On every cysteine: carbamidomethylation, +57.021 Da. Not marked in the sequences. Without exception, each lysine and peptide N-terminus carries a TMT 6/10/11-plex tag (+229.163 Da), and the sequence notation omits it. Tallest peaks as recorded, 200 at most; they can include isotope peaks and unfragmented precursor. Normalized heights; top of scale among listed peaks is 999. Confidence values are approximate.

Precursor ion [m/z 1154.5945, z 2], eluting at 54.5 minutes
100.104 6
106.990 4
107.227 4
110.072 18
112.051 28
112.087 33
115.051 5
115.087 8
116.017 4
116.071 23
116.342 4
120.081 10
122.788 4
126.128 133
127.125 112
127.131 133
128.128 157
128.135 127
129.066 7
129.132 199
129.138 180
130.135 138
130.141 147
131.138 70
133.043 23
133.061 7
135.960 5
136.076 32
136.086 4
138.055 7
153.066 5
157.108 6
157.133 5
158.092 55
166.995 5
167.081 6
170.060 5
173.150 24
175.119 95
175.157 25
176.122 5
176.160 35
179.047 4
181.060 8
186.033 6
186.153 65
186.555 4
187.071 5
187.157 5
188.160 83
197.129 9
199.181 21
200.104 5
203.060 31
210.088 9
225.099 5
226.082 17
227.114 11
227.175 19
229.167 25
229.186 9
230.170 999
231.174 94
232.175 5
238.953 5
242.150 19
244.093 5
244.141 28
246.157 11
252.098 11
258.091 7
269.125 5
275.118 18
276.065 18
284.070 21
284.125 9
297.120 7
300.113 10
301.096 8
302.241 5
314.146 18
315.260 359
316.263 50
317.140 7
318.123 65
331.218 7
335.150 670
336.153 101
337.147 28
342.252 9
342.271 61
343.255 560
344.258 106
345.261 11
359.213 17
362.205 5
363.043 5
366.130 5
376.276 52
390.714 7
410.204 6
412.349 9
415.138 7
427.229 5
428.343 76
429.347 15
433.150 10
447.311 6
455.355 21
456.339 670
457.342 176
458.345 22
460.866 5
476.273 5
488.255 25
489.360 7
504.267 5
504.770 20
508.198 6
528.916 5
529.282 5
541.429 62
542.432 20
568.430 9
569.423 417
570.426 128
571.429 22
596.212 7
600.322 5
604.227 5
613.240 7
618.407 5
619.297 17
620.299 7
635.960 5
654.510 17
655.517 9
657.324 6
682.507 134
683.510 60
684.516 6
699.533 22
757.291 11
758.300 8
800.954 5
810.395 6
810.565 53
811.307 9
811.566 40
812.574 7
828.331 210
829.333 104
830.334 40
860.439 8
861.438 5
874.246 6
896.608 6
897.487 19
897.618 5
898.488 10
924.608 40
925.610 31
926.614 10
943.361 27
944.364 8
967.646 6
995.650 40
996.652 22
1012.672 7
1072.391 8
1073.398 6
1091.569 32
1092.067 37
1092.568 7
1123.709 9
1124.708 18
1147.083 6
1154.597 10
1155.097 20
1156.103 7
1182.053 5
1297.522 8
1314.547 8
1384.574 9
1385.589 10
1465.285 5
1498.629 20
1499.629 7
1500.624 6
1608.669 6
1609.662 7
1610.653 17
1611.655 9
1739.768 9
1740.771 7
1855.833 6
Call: ILIIQNAQLEDAGSYN(+0.98)CR
Conf.: 0.99
PTMs: deamidation on N16
Precursor mass error: +0.5 ppm
Matched intensity: 85%
Cleavages seen: 15 of 17
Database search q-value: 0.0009
From protein: Titin (Ttn, A2ASS6)
Protein positions: 14307-14324
Protein's organism: Mus musculus
Observed mass: 2307.174 Da
Stretches of unproven order: G13-S14, Y15-N16
Peak annotations:
- 175.119: y1
- 335.150: y2
- 613.240: y4
- 757.291: y6
- 828.331: y7
- 943.361: y8
- 1072.391: y9
- 1384.574: y12
- 1498.629: y13
- 1739.768: y15
- 343.255: b1
- 456.339: b2
- 569.423: b3
- 682.507: b4
- 810.565: b5
- 924.608: b6
- 995.650: b7
- 1123.709: b8
- 157.108: y1-H2O
- 158.092: y1-NH3
- 317.140: y2-H2O
- 318.123: y2-NH3
- 433.150: y3-NH3
- 596.212: y4-NH3
- 811.307: y7-NH3
- 1608.669: y14-H2O
- 1609.662: y14-NH3
- 315.260: a1
- 428.343: a2
- 541.429: a3
- 654.510: a4
- 896.608: a6
- 967.646: a7
- 1154.597: precursor²⁺
- 129.066: internal AG
- 187.071: internal DA
- 199.181: internal LI-CO
- 200.104: internal AQ
- 227.175: internal LI
- 242.150: internal IQ
- 244.093: internal DAG
- 276.065: internal N(+0.98)C
- 314.146: internal QNA
- 366.130: internal SYN(+0.98)
- 427.229: internal IQNA
- 112.087: R-NH3 immonium
- 133.043: C(cam) immonium
- 136.076: Y immonium
- 230.170: tag ion
- 126.128: reporter
- 127.125: reporter
- 127.131: reporter
- 128.128: reporter
- 128.135: reporter
- 129.132: reporter
- 129.138: reporter
- 130.135: reporter
- 130.141: reporter
- 131.138: reporter
- 176.122: y1 13C
- 231.174: tag ion 13C
- 232.175: tag ion 13C2
- 316.263: a1 13C
- 336.153: y2 13C
- 344.258: b1 13C
- 345.261: b1 13C2
- 429.347: a2 13C
- 457.342: b2 13C
- 458.345: b2 13C2
- 542.432: a3 13C
- 570.426: b3 13C
- 571.429: b3 13C2
- 655.517: a4 13C
- 683.510: b4 13C
- 684.516: b4 13C2
- 758.300: y6 13C
- 811.566: b5 13C
- 812.574: b5 13C2
- 829.333: y7 13C
- 830.334: y7 13C2
- 897.618: a6 13C
- 925.610: b6 13C
- 926.614: b6 13C2
- 944.364: y8 13C
- 996.652: b7 13C
- 1073.398: y9 13C
- 1155.097: precursor²⁺ 13C
- 1499.629: y13 13C
- 1500.624: y13 13C2
- 1740.771: y15 13C

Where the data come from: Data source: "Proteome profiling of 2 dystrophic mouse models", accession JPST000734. Biological source: Mus musculus. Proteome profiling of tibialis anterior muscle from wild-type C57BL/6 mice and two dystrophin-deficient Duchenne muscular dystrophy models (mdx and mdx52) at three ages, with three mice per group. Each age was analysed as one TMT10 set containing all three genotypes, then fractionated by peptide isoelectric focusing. The sample: strain: C57BL/6 background; material: tibialis anterior muscle; health: mixed: healthy and Duchenne muscular dystrophy models; multiplexed genotypes: wild type, mdx, mdx52 (3 mice each); fraction: IEF fraction 17. Proteins were proteolysed with trypsin. Acquired on Q Exactive with HCD.